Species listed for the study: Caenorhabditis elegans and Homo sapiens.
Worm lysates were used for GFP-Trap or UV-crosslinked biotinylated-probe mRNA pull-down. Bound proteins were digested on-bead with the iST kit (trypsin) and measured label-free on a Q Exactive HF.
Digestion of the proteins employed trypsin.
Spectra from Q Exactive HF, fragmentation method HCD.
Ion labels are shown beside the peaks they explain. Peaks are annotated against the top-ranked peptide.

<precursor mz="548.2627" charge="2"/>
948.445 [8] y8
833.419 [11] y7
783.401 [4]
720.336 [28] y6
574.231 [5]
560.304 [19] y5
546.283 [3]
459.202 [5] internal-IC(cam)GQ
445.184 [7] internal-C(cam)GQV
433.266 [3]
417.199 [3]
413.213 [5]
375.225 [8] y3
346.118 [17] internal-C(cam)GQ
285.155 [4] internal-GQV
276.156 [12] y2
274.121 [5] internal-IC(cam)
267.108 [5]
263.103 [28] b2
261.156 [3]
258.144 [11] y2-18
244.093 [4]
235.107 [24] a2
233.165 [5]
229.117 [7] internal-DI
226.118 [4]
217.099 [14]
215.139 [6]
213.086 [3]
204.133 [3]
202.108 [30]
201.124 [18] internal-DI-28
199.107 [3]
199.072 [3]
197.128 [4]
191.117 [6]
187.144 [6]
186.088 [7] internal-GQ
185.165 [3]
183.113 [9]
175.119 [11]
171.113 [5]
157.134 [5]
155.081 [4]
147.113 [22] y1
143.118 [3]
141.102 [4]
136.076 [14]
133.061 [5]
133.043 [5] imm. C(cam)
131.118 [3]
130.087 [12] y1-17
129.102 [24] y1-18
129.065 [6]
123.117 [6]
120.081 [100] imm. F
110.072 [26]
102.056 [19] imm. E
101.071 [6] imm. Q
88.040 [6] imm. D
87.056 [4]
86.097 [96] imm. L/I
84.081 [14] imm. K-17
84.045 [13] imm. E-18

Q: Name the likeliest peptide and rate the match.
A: FDIC(cam)GQVEK [secure, 99%]

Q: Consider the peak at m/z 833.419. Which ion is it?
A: The peak at m/z 833.419 belongs to y7, i.e. the last 7 residues (ICGQVEK), charge 1+.

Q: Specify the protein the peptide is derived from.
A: Nicotinic receptor-associated protein 4 (nra-4, H2KYE0, Caenorhabditis elegans), residues 384 to 392.